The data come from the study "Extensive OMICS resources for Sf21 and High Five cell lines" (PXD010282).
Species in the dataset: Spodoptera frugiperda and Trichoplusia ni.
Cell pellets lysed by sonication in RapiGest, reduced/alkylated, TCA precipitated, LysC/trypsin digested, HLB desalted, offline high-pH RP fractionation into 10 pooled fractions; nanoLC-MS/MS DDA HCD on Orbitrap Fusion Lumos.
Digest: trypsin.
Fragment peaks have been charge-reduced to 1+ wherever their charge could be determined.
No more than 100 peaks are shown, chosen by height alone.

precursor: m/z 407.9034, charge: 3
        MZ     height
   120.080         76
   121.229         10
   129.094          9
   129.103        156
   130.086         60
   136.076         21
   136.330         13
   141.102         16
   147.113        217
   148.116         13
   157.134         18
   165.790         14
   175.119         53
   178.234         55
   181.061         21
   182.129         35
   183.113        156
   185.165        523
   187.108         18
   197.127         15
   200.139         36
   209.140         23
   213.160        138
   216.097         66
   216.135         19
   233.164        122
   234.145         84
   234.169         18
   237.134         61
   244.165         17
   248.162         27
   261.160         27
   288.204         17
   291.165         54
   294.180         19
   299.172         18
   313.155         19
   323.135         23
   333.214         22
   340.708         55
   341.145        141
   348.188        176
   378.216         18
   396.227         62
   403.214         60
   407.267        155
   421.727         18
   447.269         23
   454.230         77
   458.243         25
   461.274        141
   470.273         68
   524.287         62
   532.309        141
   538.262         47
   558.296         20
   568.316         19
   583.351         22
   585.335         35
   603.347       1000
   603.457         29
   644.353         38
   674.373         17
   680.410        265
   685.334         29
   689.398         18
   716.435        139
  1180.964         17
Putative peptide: QVVSQPLHVSK
Match confidence: confident
Modifications: none
Mass error: +0.5 ppm
Intensity explained: 22%
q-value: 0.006
Measured neutral mass: 1220.688 Da
Order not shown by the fragments: Q1-V3, S4-Q5
Assignments: y1 = 147.11; y2 = 234.15; y3 = 333.21; y4 = 470.27; y5 = 583.35; y6 = 680.41; y6++ = 340.71; y8+++ = 299.17; y1-H2O = 129.10; y1-NH3 = 130.09; y2-H2O = 216.14; b4-H2O = 396.23; b5-H2O = 524.29; a2 = 200.14; y1 M+1 = 148.12